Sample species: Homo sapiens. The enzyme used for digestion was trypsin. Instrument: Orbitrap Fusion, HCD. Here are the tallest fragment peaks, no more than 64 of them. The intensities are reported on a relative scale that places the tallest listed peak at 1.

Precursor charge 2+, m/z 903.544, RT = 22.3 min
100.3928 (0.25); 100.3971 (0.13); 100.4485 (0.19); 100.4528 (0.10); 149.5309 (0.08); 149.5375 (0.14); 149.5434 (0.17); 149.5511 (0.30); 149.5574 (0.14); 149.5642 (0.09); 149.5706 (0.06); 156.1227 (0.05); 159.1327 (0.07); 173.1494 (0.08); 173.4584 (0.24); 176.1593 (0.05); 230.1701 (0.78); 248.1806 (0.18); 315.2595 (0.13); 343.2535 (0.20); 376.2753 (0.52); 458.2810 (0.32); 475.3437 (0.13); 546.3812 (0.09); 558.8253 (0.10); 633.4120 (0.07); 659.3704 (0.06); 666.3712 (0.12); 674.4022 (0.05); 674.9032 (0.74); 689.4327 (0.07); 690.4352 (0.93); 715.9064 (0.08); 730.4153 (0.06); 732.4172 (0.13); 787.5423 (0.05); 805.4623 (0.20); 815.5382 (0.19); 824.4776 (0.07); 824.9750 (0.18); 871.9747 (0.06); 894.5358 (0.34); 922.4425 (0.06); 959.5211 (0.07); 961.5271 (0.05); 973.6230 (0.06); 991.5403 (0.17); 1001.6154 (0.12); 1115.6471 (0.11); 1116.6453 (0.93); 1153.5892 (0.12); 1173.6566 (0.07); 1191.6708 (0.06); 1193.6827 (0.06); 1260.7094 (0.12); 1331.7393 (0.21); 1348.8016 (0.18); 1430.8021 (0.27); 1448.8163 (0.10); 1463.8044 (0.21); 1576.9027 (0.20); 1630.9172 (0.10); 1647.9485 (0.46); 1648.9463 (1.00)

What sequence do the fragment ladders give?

The precursor appears at m/z 903.544 with charge 2+; its neutral mass is 1805.073 Da.

y ions: C-terminus first, starting mass water plus a proton (19.018):
y1 376.2753: +357.2575 = K(+229.16)
y2 475.3437: +99.0684 = V
y3 546.3812: +71.0375 = A
y4 633.4120: +87.0308 = S
y5 690.4352: +57.0232 = G
y6 805.4623: +115.0271 = D
y7 991.5403: +186.0780 = W
y8 1348.8016: +357.2613 = K(+229.16)
Taking the last y ion from MH+ leaves 457.28 = tentatively D + L/I, or E + V, after taking off the terminal +229.16, order unknown

The b-ion series, read from the N-terminus, with a start of 1.007 (one proton):
b1 343.2535: +342.2462 = L/I with the terminal +229.16
b2 458.2810: +115.0275 = D
b3 815.5382: +357.2572 = K(+229.16)
b4 1001.6154: +186.0772 = W
b5 1116.6453: +115.0299 = D
b6 1173.6566: +57.0113 = G
b8 1331.7393: +158.0827 = tentatively A + S, or G + T, order unknown
b9 1430.8021: +99.0628 = V
From the last b ion to the whole peptide (MH+, less water): 357.27 = K(+229.16)

The match is (+229.16)-IDK(+229.16)WDGSAVK(+229.16) (calculated mass 1805.066 Da). Caveat: nothing in these steps tells L from I.

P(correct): 0.99
Explained peaks:
mz,ion
376.2753,y1
475.3437,y2
546.3812,y3
633.4120,y4
690.4352,y5
805.4623,y6
991.5403,y7
1348.8016,y8
674.9032,y8++
732.4172,y9++
343.2535,b1
458.2810,b2
815.5382,b3
1001.6154,b4
1116.6453,b5
558.8253,b5++
1173.6566,b6
1260.7094,b7
1331.7393,b8
666.3712,b8++
1430.8021,b9
715.9064,b9++
315.2595,a1
787.5423,a3
973.6230,a4
894.5358,p-H2O++
659.3704,internal DK(+229.16)W
230.1701,tag ion